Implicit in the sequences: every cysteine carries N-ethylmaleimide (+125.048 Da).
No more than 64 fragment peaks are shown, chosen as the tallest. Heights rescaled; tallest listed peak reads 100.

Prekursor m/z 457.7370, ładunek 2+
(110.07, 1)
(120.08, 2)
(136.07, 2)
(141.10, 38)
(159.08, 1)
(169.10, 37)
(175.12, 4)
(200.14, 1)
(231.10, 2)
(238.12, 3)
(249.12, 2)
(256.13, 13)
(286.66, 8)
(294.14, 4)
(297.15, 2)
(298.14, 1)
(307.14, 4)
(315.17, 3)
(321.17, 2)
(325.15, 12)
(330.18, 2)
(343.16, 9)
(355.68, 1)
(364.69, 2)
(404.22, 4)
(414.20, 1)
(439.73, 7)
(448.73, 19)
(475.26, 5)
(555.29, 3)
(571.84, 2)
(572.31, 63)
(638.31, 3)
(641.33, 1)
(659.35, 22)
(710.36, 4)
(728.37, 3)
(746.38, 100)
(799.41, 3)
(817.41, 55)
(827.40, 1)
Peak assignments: 175.12 is y1+ +R, 404.22 is y4+ +GAT, 475.26 is y5+ +A, 572.31 is y6+ +P, 286.66 is y6++, 659.35 is y7+ +S, 330.18 is y7++, 746.38 is y8+ +S, 817.41 is y9+ +A, 169.10 is b2+ +PA, 256.13 is b3+ +S, 343.16 is b4+ +S, 555.29 is y6-NH3+, 641.33 is y7-H2O+, 321.17 is y7-H2O++, 728.37 is y8-H2O+, 364.69 is y8-H2O++, 799.41 is y9-H2O+, 238.12 is b3-H2O+, 325.15 is b4-H2O+, 141.10 is a2+, 315.17 is a4+, 448.73 is prec-H2O++, 159.08 is internal-AS, 297.15 is internal-PAGA
ID: PASSPAGATR
Estimated confidence: 99%
Modified residues: none
Formula: C37H63N13O14
Precursor mass error: -2.5 ppm
Cleavages seen: 7 of 9
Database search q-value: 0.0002

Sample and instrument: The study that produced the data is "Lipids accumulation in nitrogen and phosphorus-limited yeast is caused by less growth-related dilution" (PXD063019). Organisms in this study: Yarrowia lipolytica and Rhodotorula toruloides. Experimental condition: strain: IFO0880; material: cells; method: label-free data-dependent acquisition, Orbitrap Fusion Lumos. The protease used was trypsin. Fragmentation = HCD.